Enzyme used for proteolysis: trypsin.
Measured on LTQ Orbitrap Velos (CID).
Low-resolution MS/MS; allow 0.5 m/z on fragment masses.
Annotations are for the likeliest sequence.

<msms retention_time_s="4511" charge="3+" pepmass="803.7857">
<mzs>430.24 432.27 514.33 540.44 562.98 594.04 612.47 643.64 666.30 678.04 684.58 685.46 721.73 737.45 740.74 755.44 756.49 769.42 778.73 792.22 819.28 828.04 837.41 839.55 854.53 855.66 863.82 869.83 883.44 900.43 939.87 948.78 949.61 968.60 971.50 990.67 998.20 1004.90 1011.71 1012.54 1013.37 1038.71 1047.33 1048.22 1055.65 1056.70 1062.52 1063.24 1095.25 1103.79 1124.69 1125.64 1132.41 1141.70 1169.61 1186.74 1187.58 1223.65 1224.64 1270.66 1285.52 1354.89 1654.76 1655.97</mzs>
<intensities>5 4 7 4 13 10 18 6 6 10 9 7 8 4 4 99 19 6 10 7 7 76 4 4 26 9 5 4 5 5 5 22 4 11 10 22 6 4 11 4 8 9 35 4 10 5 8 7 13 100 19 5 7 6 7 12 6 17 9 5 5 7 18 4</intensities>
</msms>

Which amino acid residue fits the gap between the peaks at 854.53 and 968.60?
Here the gap is 114.07, a match for asparagine (N) with its residue mass of 114.04.

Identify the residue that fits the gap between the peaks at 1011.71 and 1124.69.
Spacing 112.98 -> leucine or isoleucine (L/I), residue mass 113.08.

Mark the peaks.
| m/z | ion |
|---|---|
| 430.24 | y_4 |
| 854.53 | y_8 |
| 968.60 | y_9 +N |
| 1055.65 | y_10 +S |
| 1186.74 | y_11 +M |
| 594.04 | y_11^2 |
| 643.64 | y_12^2 +V |
| 863.82 | y_16^2 |
| 948.78 | y_18^2 +GL |
| 1013.37 | y_19^2 +E |
| 1062.52 | y_20^2 +V |
| 514.33 | b_5 |
| 684.58 | b_7 +GL |
| 883.44 | b_9 +AQ |
| 1011.71 | b_10 +Q |
| 1124.69 | b_11 +I |
| 562.98 | b_11^2 |
| 1223.65 | b_12 +V |
| 612.47 | b_12^2 |
| 1354.89 | b_13 +M |
| 678.04 | b_13^2 |
| 778.73 | b_15^2 +SN |
| 990.67 | b_19^2 |
| 1047.33 | b_20^2 +L |
| 1103.79 | b_21^2 +I |
| 1132.41 | b_22^2 +G |
| 1169.61 | y_11-NH3 |
| 666.30 | b_7-H2O |
| 769.42 | b_15-H2O^2 |
| 755.44 | y_7 or b_8 |
| 828.04 | y_15^2 or b_16^2 |
| 1654.76 | b_16 or y_15 |
| 855.66 | y_8 isotope |
| 1012.54 | b_10 isotope |
| 1056.70 | y_10 isotope |
| 1125.64 | b_11 isotope |
| 1187.58 | y_11 isotope |
| 1224.64 | b_12 isotope |

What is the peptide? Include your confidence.
TAIVEGLAQQIVMSNVPEVLIGK
Confidence in the match: 99%

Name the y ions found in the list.
y4, y8, y9, y10, y11, y12, y16, y18, y19 and y20.

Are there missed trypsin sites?
It has none.

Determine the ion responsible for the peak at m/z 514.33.
What appears at m/z 514.33 is b_5, namely the first 5 residues (TAIVE), charge 1+.